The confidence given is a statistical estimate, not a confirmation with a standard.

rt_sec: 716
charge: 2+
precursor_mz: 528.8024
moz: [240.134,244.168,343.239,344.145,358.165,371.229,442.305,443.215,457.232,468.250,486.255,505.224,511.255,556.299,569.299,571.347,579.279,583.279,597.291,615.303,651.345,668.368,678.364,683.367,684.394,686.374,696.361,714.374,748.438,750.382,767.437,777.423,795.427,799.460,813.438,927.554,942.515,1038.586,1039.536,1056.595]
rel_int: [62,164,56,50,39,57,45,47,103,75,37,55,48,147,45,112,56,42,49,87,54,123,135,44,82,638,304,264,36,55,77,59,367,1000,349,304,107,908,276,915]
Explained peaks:
* 244.168 = y2
* 343.239 = y3
* 442.305 = y4
* 571.347 = y5
* 686.374 = y6
* 799.460 = y7
* 927.554 = y8
* 371.229 = b3
* 486.255 = b4
* 615.303 = b5
* 714.374 = b6
* 813.438 = b7
* 668.368 = y6-H2O
* 240.134 = b2-H2O
* 468.250 = b4-H2O
* 597.291 = b5-H2O
* 696.361 = b6-H2O
* 795.427 = b7-H2O
* 1056.595 = prec
* 344.145 = DEV internal
* 358.165 = IDE internal
* 443.215 = DEVV internal
* 457.232 = IDEV internal
Interpretation: EKIDEVVPK 99%
Error: +3.8 ppm; Bonds covered: 7 of 8; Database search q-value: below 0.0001

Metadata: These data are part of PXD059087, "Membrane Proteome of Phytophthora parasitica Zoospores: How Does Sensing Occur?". Taxon: Phytophthora nicotianae. Conditions of this sample: material: zoospore flagella membrane fraction; time: zoospore stage; medium: V8 liquid medium, then 2% water agar for 7 days, zoospores released in water; extract: membrane-enriched (Mem-PER), SDS-PAGE gel band in-gel tryptic digest. The protease used was trypsin. Recorded on timsTOF Pro.